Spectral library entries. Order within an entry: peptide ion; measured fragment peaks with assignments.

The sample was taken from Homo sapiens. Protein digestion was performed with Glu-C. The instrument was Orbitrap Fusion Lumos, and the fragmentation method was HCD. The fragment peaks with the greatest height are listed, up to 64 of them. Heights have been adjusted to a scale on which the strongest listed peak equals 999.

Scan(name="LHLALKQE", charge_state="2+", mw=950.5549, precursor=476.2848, Mz=[84.044, 84.081, 86.096, 101.071, 102.055, 110.071, 115.087, 120.081, 129.102, 130.050, 136.076, 141.102, 145.097, 148.060, 149.045, 156.077, 157.134, 166.061, 167.056, 169.097, 171.113, 173.129, 178.254, 183.149, 185.129, 200.140, 211.144, 221.085, 223.155, 225.043, 226.155, 234.124, 235.092, 239.095, 240.135, 242.186, 251.151, 258.109, 259.093, 276.119, 281.051, 282.120, 295.104, 299.062, 364.235, 369.122, 374.715, 381.189, 388.713, 404.214, 419.744, 435.272, 464.772, 465.558, 513.576, 513.910, 514.244, 522.908, 523.242, 548.357, 554.367, 588.336, 613.354, 701.421], rel_int=[160, 574, 374, 76, 89, 314, 48, 83, 999, 93, 249, 95, 51, 162, 110, 39, 55, 118, 77, 82, 48, 47, 88, 115, 59, 38, 44, 169, 123, 123, 80, 111, 42, 155, 66, 63, 371, 70, 69, 39, 37, 57, 177, 131, 101, 140, 102, 40, 56, 53, 122, 71, 55, 40, 86, 75, 43, 71, 63, 37, 45, 66, 40, 109], assignment=["imm E-H2O", "imm K-NH3", "imm L/I", "imm Q", "imm E", "imm H", "", "", "", "y1-H2O", "", "", "", "y1", "", "", "", "", "", "", "", "", "", "", "", "", "", "", "a2", "", "", "", "", "", "", "", "b2", "y2-H2O", "y2-NH3", "y2", "", "", "", "", "b3", "", "", "", "", "y3", "y7++", "b4", "", "", "", "", "", "", "", "b5", "", "y5", "", "y6"])
Confidence: 0.99

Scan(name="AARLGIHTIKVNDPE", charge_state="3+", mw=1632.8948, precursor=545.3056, Mz=[110.071, 116.071, 129.102, 148.061, 178.258, 185.092, 213.087, 227.103, 245.114, 346.222, 360.141, 360.220, 387.741, 388.731, 401.738, 410.744, 419.921, 440.214, 444.283, 452.260, 453.288, 457.241, 457.935, 458.277, 463.938, 467.286, 469.289, 490.285, 496.289, 522.328, 526.773, 531.333, 533.299, 539.303, 554.378, 562.857, 570.326, 571.862, 579.843, 580.868, 582.373, 628.351, 628.883, 629.380, 637.889, 663.891, 668.879, 671.373, 672.396, 677.391, 677.885, 686.397, 686.894, 695.403, 701.348, 719.432, 776.455, 808.432, 814.430, 820.480, 905.569, 915.478, 933.563, 950.590], rel_int=[131, 82, 85, 41, 50, 26, 23, 59, 999, 199, 63, 153, 43, 43, 93, 186, 30, 23, 45, 68, 39, 110, 54, 66, 87, 62, 34, 56, 86, 25, 30, 84, 26, 182, 92, 23, 34, 147, 24, 111, 270, 47, 44, 58, 225, 25, 28, 79, 43, 27, 96, 203, 217, 412, 42, 89, 24, 31, 54, 53, 52, 69, 145, 34], assignment=["imm H", "", "", "y1", "", "internal-DP-CO", "internal-DP", "y2-H2O", "y2", "", "y3", "b7++", "", "", "b8-H2O++", "b8++", "", "", "", "b5-NH3", "", "internal-KVND", "", "b9-H2O++", "", "b9++", "b5", "", "", "b10-H2O++", "y9++", "b10++", "", "p-H2O+++", "a6", "", "", "b11-H2O++", "", "b11++", "b6", "", "b12-H2O++", "b12-NH3++", "b12++", "", "", "", "", "", "", "b13-H2O++", "b13-NH3++", "b13++", "y6", "b7", "", "", "y7", "b8", "a9", "y8", "b9", ""])
Confidence: 0.99

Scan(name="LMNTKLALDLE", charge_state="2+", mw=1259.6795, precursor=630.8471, Mz=[101.071, 102.055, 110.071, 120.081, 129.066, 129.102, 130.050, 136.076, 148.061, 159.092, 169.134, 178.249, 178.259, 185.129, 199.181, 201.124, 216.098, 217.137, 223.108, 226.155, 227.176, 229.119, 240.135, 245.114, 245.132, 261.145, 263.088, 285.120, 413.241, 460.224, 482.230, 500.780, 528.315, 553.268, 584.305, 588.321, 603.338, 609.697, 635.652, 635.986, 657.367, 691.366, 692.303, 701.404, 723.016, 754.358, 756.427, 759.699, 760.031, 760.364, 772.441, 791.904, 801.474, 803.396, 869.510, 884.445, 885.524, 887.469, 902.519, 952.973, 983.535, 1000.551, 1003.536, 1016.564], rel_int=[73, 104, 197, 265, 49, 999, 205, 151, 634, 145, 339, 117, 195, 51, 170, 166, 48, 456, 73, 111, 69, 110, 72, 59, 174, 225, 48, 87, 54, 50, 50, 49, 56, 77, 94, 61, 106, 57, 77, 69, 87, 181, 57, 85, 58, 89, 162, 111, 213, 174, 116, 60, 63, 52, 82, 201, 65, 99, 51, 70, 61, 362, 57, 167], assignment=["", "imm E", "", "", "", "", "y1-H2O", "", "y1", "", "", "", "", "", "", "", "", "a2", "", "", "", "", "", "", "b2", "y2", "", "", "internal-LALD", "b4", "", "b9++", "", "", "", "b5", "", "", "", "", "", "", "", "b6", "", "", "", "", "", "", "b7", "", "y7", "", "", "", "b8", "", "y8", "", "", "b9", "", "y9"])
Confidence: 0.99